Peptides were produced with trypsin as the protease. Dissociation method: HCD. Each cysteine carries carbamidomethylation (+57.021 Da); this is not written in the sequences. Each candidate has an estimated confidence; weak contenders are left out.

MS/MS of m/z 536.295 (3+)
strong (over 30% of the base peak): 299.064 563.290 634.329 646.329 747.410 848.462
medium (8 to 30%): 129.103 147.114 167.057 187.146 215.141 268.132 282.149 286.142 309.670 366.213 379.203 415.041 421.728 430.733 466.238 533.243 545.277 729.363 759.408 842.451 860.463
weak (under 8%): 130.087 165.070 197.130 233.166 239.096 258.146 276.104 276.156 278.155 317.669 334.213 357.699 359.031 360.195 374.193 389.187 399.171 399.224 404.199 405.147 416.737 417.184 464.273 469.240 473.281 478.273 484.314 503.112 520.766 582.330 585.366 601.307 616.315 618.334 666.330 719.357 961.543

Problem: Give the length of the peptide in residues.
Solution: Peptide length = 14 residues.

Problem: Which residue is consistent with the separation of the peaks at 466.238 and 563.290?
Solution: The spacing comes out at 97.052. That corresponds to proline (P), residue mass 97.053.

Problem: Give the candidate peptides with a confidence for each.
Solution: M(+15.99)QKEIITLAPSTMK
ID confidence: 0.99

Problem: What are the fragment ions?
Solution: {"129.103": "y1-H2O", "130.087": "y1-NH3", "147.114": "y1", "187.146": "int(IT-CO)", "197.130": "int(IT-H2O)", "215.141": "int(IT)", "258.146": "int(KE)", "268.132": "int(PST-H2O)", "276.104": "b2", "278.155": "y2", "282.149": "y5^2+", "286.142": "int(PST)", "317.669": "y6^2+", "379.203": "y3", "404.199": "b3", "417.184": "int(PSTM)", "421.728": "b7-H2O^2+", "430.733": "b7^2+", "466.238": "y4", "478.273": "b8-H2O^2+", "484.314": "int(KEII)", "533.243": "b4", "545.277": "y5-H2O", "563.290": "y5", "582.330": "b5-CH4SO", "616.315": "y6-H2O", "618.334": "a5", "634.329": "y6", "646.329": "b5", "747.410": "y7", "759.408": "b6", "842.451": "b7-H2O", "848.462": "y8", "860.463": "b7", "961.543": "y9"}